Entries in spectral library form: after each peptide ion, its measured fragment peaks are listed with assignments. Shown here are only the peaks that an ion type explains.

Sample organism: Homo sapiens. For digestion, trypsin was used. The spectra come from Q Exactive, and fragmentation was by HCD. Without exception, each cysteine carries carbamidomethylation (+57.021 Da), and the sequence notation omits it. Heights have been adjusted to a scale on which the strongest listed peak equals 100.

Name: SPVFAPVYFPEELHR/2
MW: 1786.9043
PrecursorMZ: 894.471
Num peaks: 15
136.08 82 imm. Y
169.14 9 int PV-CO
175.12 10 y1
185.09 10 b2
197.13 10 int PV
266.15 11 b3-H2O
284.16 12 b3
431.24 16 b4
502.28 18 b5
780.42 20 y6
927.47 12 y7
1090.54 15 y8
1286.68 100 y10
1357.71 22 y11
1504.76 13 y12
Assignment confidence: confident